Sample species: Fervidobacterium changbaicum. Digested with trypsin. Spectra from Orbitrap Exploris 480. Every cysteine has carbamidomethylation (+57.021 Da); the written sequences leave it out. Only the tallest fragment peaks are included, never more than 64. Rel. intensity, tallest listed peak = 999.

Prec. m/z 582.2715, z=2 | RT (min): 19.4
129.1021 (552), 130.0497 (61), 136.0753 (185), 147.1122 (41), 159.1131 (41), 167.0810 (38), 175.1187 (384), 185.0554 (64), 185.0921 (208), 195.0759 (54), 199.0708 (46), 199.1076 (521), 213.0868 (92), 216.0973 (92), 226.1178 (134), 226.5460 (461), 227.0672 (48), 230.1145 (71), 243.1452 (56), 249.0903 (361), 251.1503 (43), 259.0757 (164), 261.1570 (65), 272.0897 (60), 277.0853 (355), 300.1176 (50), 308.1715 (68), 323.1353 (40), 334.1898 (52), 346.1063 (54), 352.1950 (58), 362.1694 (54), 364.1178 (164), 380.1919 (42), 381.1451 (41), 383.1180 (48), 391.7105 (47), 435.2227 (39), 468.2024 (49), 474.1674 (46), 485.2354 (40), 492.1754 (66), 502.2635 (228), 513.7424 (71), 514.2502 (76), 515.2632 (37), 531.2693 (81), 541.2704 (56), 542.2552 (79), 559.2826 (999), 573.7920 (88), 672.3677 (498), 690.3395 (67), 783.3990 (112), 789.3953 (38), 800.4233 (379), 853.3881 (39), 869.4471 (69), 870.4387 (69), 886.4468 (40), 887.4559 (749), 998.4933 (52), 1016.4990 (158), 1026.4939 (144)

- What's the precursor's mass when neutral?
  1162.528 Da, i.e. (m/z − 1.00728) × 2.

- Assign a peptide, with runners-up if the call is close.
  M[+15.9949]ESQLGPTER [99%]

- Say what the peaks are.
  559.2826 [y5] | 887.4559 [y8] | 199.1076 [PT internal] | 672.3677 [y6] | 175.1187 [y1] | 800.4233 [y7] | 249.0903 [a2] | 277.0853 [b2] | 502.2635 [y4] | 259.0757 [b2-H2O] | 364.1178 [b3] | 1016.4990 [y9] | 783.3990 [y7-NH3] | 213.0868 [b2-CH4SO] | 216.0973 [SQ internal] | 542.2552 [y5-NH3] | 869.4471 [y8-H2O] | 870.4387 [y8-NH3] | 492.1754 [b4] | 541.2704 [y5-H2O] | 346.1063 [b3-H2O] | 998.4933 [y9-H2O] | 300.1176 [b3-CH4SO] | 391.7105 [y7-H2O²⁺] | 474.1674 [b4-H2O] | 485.2354 [y4-NH3] | 435.2227 [y8-H2O²⁺]

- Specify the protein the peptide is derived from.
  Manganese transport regulator (CBS1_00900, A0ABX5QPP2), residues 1 to 10.

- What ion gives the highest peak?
  The peak at m/z 559.2826 is assigned to y5, which represents the last 5 residues (GPTER), charge 1+.